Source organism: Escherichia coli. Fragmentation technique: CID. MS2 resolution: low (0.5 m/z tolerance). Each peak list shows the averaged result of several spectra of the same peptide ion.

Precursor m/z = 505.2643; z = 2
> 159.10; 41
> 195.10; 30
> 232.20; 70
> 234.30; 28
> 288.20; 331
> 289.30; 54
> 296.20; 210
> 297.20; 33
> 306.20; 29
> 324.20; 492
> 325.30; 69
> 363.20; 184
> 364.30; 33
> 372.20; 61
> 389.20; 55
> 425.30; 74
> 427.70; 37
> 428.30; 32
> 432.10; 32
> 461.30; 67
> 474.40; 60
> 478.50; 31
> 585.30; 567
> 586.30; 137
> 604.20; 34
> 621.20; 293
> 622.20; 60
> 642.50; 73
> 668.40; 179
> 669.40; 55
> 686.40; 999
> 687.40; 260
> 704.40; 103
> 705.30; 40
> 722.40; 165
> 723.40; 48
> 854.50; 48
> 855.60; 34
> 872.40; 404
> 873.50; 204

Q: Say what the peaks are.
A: 686.40 y6; 585.30 y5; 324.20 b2; 872.40 y7; 288.20 y2; 687.40 y6 isotope; 296.20 a2; 873.50 y7 isotope; 668.40 y6-H2O; 722.40 b6; 586.30 y5 isotope; 704.40 b6-H2O; 425.30 b3; 723.40 b6 isotope; 854.50 y7-H2O; 159.10 Imm-W; 705.30 b6-H2O isotope; 306.20 b2-H2O

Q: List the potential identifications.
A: HWTPAEIR
P(correct): 99%
Also possible: -